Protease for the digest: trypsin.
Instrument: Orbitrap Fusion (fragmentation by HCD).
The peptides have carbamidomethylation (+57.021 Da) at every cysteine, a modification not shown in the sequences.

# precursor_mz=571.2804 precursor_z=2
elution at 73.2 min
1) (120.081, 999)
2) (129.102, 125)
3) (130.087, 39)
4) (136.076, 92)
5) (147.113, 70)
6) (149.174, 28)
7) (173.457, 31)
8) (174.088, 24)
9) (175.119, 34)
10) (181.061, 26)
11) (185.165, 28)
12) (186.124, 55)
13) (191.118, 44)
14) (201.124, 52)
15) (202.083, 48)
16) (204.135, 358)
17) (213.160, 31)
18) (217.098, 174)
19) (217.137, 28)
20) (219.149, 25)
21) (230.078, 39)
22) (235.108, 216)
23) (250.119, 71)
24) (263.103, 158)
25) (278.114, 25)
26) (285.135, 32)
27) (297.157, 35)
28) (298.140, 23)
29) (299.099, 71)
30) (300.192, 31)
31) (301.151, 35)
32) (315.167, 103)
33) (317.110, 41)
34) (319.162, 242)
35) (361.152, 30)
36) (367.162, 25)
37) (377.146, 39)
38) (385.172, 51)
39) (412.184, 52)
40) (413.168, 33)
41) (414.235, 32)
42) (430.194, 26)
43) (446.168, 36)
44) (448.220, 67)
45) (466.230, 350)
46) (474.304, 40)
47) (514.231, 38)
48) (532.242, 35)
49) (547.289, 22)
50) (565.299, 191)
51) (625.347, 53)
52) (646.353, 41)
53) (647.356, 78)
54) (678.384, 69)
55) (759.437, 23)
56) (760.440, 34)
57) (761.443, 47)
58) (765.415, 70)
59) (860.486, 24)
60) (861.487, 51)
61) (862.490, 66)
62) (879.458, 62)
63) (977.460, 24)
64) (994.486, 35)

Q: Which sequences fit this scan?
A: FDNSLVFDGK
Probability correct: 99%

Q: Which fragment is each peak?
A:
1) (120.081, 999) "imm. F"
2) (129.102, 125) "y1-18"
3) (130.087, 39) "y1-17"
4) (136.076, 92) "?"
5) (147.113, 70) "y1"
6) (149.174, 28) "?"
7) (173.457, 31) "?"
8) (174.088, 24) "int NS-28"
9) (175.119, 34) "?"
10) (181.061, 26) "?"
11) (185.165, 28) "int LV-28"
12) (186.124, 55) "y2-18"
13) (191.118, 44) "?"
14) (201.124, 52) "int SL"
15) (202.083, 48) "int NS"
16) (204.135, 358) "y2"
17) (213.160, 31) "int LV"
18) (217.098, 174) "?"
19) (217.137, 28) "?"
20) (219.149, 25) "?"
21) (230.078, 39) "int DN"
22) (235.108, 216) "a2"
23) (250.119, 71) "?"
24) (263.103, 158) "b2"
25) (278.114, 25) "?"
26) (285.135, 32) "?"
27) (297.157, 35) "int NSL-18"
28) (298.140, 23) "?"
29) (299.099, 71) "int DNS-18"
30) (300.192, 31) "int SLV"
31) (301.151, 35) "y3-18"
32) (315.167, 103) "int NSL"
33) (317.110, 41) "int DNS"
34) (319.162, 242) "y3"
35) (361.152, 30) "?"
36) (367.162, 25) "?"
37) (377.146, 39) "b3"
38) (385.172, 51) "?"
39) (412.184, 52) "?"
40) (413.168, 33) "?"
41) (414.235, 32) "int NSLV"
42) (430.194, 26) "int DNSL"
43) (446.168, 36) "b4-18"
44) (448.220, 67) "y4-18"
45) (466.230, 350) "y4"
46) (474.304, 40) "?"
47) (514.231, 38) "?"
48) (532.242, 35) "?"
49) (547.289, 22) "y5-18"
50) (565.299, 191) "y5"
51) (625.347, 53) "?"
52) (646.353, 41) "?"
53) (647.356, 78) "?"
54) (678.384, 69) "y6"
55) (759.437, 23) "?"
56) (760.440, 34) "?"
57) (761.443, 47) "?"
58) (765.415, 70) "y7"
59) (860.486, 24) "?"
60) (861.487, 51) "?"
61) (862.490, 66) "?"
62) (879.458, 62) "y8"
63) (977.460, 24) "y9-17"
64) (994.486, 35) "y9"

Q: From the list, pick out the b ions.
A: b2 and b3.

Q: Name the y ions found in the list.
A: y1, y2, y3, y4, y5, y6, y7, y8 and y9.

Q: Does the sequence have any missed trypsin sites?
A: No site was missed.

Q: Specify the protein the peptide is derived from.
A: Organic solvent tolerance protein OstA (HMPREF0397_0253, D5RAL8), residues 718 to 727.